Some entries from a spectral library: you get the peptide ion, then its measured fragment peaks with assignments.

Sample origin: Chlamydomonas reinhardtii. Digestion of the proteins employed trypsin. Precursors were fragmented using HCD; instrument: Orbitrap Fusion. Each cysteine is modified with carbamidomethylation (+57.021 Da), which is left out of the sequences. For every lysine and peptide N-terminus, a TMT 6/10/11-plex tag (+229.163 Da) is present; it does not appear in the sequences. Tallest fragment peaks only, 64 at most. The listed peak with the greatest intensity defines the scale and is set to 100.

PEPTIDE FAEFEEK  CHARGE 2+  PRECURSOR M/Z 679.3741
133.0858   12; 136.0755   4; 173.1491   6; 173.4687   7; 175.1195   3; 176.1598   6; 186.1527   4; 188.1592   3; 229.1668   3; 230.1704   76 (whole tag)
248.1808   5; 273.2132   3; 315.2595   3; 343.2546   5; 349.2431   18 (a1); 376.2763   31 (y1); 377.2377   33 (b1); 403.2011   3; 448.2743   12 (b2); 490.7565   3
505.3194   18 (y2); 523.3445   25; 549.3250   6 (a3); 577.3199   21 (b3); 582.2905   3; 589.3220   6; 590.3176   5; 591.2975   3; 629.9094   6; 634.3602   11 (y3)
638.3698   4; 669.8618   3; 670.3721   12 (prec-H2O++); 696.3987   3; 714.4312   3; 724.3892   12 (b4); 737.3801   4; 767.4106   5; 768.4144   6; 781.4304   20 (y4)
824.3887   3; 825.4238   4; 833.3923   8; 834.3911   15; 853.4321   16 (b5); 883.4529   3; 892.4739   3; 910.4770   13 (y5); 954.4799   5; 979.4901   6
980.4973   26; 981.5092   41 (y6); 982.4911   25; 983.4800   7; 999.4855   3; 1000.4919   11; 1127.5823   6; 1128.5798   21; 1182.5854   9; 1185.6144   6
1186.5952   3; 1199.6063   15; 1200.6119   100; 1202.6227   61
Probability correct: 99%

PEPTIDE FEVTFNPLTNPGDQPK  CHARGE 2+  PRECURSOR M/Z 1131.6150
138.0547   13; 158.2215   7; 173.4697   38; 204.0867   11; 230.1700   43 (whole tag); 367.2093   10; 376.2774   20 (y1); 377.2383   18 (b1); 391.7628   7; 464.8197   7
473.3291   86 (y2); 478.2873   10 (a2); 506.2835   51 (b2); 554.2654   7; 577.3602   10 (a3); 583.3826   18; 584.3644   32 (y3-NH3); 601.3851   39 (y3); 605.3492   32 (b3); 606.3602   9
678.4139   9; 706.4020   37 (b4); 716.4112   9 (y4); 825.4738   14 (a5); 835.4658   10 (b5-H2O); 836.2987   7; 852.0746   8; 853.4653   36 (b5); 870.4888   100 (y6); 880.5535   16
900.7949   8; 922.4641   7; 937.5042   7; 939.5148   11 (a6); 967.5106   75 (b6); 974.7306   8; 984.5375   15 (y7); 989.5490   7; 1064.5625   12 (b7); 1085.5790   22 (y8)
1090.5233   7; 1122.6024   8 (prec-H2O++); 1123.1040   36 (prec-NH3++); 1177.6605   14 (b8); 1178.6177   8; 1260.6830   7 (b9-H2O); 1278.6927   11 (b9); 1295.7245   35 (y10); 1375.7424   12; 1392.7280   10 (b10)
1393.7524   14; 1394.7007   8; 1409.7736   12 (y11); 1421.6545   7; 1449.7039   8; 1613.7727   7; 1645.8374   7; 1661.8016   8; 1683.5514   7; 1717.9810   7
1723.2716   7; 1768.6899   8; 1940.2285   7; 1940.8514   8
Probability correct: 99%

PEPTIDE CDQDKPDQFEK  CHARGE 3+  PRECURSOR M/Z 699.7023
173.1495   3; 173.4762   8; 175.1185   4; 230.1703   30 (whole tag); 376.2760   12 (y1); 390.2008   4 (b1); 494.2830   3; 505.2288   19 (b2); 505.3192   5 (y2); 538.2620   5
539.2822   3; 553.2894   14 (b5++); 570.3473   4 (DKP internal); 581.3134   8; 633.2931   3 (b3); 652.3900   8 (y3); 653.2927   3; 658.8303   6; 659.3301   66 (b7++); 666.8746   3 (y7-NH3++)
667.3201   3; 667.8203   4; 669.3586   3; 669.7051   3; 675.3972   51 (y7++); 678.0327   5; 678.3682   8; 693.7050   8 (prec-H2O+++); 694.0314   19 (prec-NH3+++); 723.3572   4 (b8++)
732.9120   3 (y8++); 736.3347   3; 748.3144   46 (b4); 753.3629   4; 762.4343   3 (y4-H2O); 763.4245   7 (y4-NH3); 765.3466   2; 780.4487   33 (y4); 782.3788   3; 788.4231   5 (y9-NH3++)
796.9368   17 (y9++); 799.3834   10; 800.3704   4; 854.4550   5 (y10++); 861.4181   7 (b10++); 870.4198   7; 883.3574   4; 895.4727   4 (y5); 900.4206   3; 934.4722   12
950.4540   4; 961.4791   6; 962.4867   7; 962.9808   15; 969.5262   4; 970.0218   7; 970.4876   51; 971.4932   100; 992.5245   20 (y6); 1160.5308   3
1162.5397   6; 1192.6511   3; 1194.6642   5; 1195.6514   4
Probability correct: 99%

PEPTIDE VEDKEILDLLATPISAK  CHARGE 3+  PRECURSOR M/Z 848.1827
103.1687   3; 105.1556   3; 107.2006   3; 107.9667   4; 122.7122   4; 166.4940   7; 173.4590   11; 173.4779   70; 206.5918   5; 230.1719   10 (whole tag)
260.7458   7; 278.1193   7; 337.8110   7; 372.7464   7 (y5++); 373.2080   10; 376.2746   12 (y1); 441.6022   6; 447.3101   9 (y2); 495.0377   7; 534.3455   26 (y3)
547.7885   7; 586.8562   9 (b6++); 587.3484   14; 631.3282   8; 643.4015   11 (b7++); 643.8994   13 (b7++ iso1); 700.4070   9; 700.9076   82 (b8++); 744.4825   100 (y5); 748.4599   9
757.4438   48 (b9++); 791.5042   10; 813.9927   54 (b10++); 827.1355   9; 827.4979   13; 842.1844   10 (prec-H2O+++); 844.9291   8; 845.5342   32 (y6); 878.0286   12; 900.0285   43 (b12++)
916.5671   30 (y7); 985.4382   8; 1002.5614   11; 1030.6735   9; 1073.3833   7; 1081.1494   9; 1142.7369   13 (y9); 1143.7789   7; 1154.1978   7; 1194.2189   12
1194.7003   18; 1195.7371   8; 1308.2616   8; 1425.2695   8; 1506.6183   8; 1817.7701   8; 1905.2191   8; 1932.1379   7
Probability correct: 99%

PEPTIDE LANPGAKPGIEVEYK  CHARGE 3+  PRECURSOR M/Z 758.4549
117.6209   2; 117.6768   3; 173.1490   3; 173.4748   4; 176.1596   4; 230.1707   46 (whole tag); 315.2606   10 (a1); 343.2549   20 (b1); 376.2772   11 (y1); 414.2925   18 (b2)
500.3401   7 (a3); 528.3359   38 (b3); 539.3412   16 (y2); 541.8593   13; 555.3594   4; 555.8567   51 (b7++); 582.3335   3 (y8++); 583.3799   6 (PGAK internal); 632.8937   9 (b9++); 668.3845   16 (y3)
675.4397   8; 682.4089   5 (b5); 689.4363   11 (b10++); 697.4248   3; 710.4258   10; 725.4489   4; 752.4510   9 (prec-H2O+++); 752.7845   21 (prec-NH3+++); 760.9570   11 (y9++); 767.4523   16 (y4)
770.4782   6; 795.4567   3; 796.4752   5 (y10++); 803.4970   7 (b12++); 824.9905   3 (y11++); 825.4882   4 (y11++ iso1); 868.0154   13 (b13++); 869.0041   4; 873.5155   52 (y12++); 878.4926   2 (y5-H2O)
896.4945   16 (y5); 922.5278   3; 930.5391   15 (y13++); 936.5474   3; 949.5486   5 (b14++); 950.0374   3; 953.5765   12; 956.5840   5; 958.5555   4; 966.0575   21 (y14++)
972.0518   2; 980.5574   3; 1006.5225   4; 1009.5676   5; 1022.6012   14; 1049.6110   6; 1050.1094   11; 1058.1001   3; 1058.6166   100; 1066.6014   6 (y7)
1110.6996   9 (b7); 1163.6545   54 (y8); 1588.9126   3; 1589.8823   2
Probability correct: 99%